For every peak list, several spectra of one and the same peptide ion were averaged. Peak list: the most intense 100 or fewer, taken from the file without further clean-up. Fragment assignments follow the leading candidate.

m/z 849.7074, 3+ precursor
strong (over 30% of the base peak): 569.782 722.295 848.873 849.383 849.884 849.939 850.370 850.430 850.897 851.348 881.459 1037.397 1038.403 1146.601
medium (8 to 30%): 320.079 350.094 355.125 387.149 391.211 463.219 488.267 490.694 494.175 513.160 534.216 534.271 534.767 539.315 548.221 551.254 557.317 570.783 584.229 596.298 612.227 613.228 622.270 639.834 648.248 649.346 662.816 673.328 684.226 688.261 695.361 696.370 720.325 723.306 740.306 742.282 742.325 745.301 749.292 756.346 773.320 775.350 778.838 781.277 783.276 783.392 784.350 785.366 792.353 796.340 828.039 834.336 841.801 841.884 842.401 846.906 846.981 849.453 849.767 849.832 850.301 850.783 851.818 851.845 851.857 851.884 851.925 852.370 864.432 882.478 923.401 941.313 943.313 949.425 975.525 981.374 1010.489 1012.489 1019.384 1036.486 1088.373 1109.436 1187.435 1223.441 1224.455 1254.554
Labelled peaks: 463.22 [y4], 722.30 [y7], 851.35 [y8], 490.69 [y9^2], 1037.40 [y10], 1223.44 [y12], 612.23 [y12^2], 596.30 [b6], 695.36 [b7], 881.46 [b9], 1010.49 [b10], 648.25 [y6-17], 834.34 [y8-17], 1019.38 [y10-18], 864.43 [b9-17], 387.15 [internal-AGEE], 696.37 [b7 13C], 723.31 [y7 13C], 882.48 [b9 13C], 1038.40 [y10 13C], 1224.46 [y12 13C]
Candidate: IPGNVDVSVEGADADAGEEGDSSSNR
Conf.: high
Chemical formula: C100H159N31O47 | Theoretical neutral mass: 2546.1005 Da | Share of listed intensity explained: 26% | Stretches of unproven order: I1-D6, S8-V9, G11-A14, D15-A16, G20-S22, S23-R26

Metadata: The analysed material came from Zea mays. MS/MS fragmentation: CID.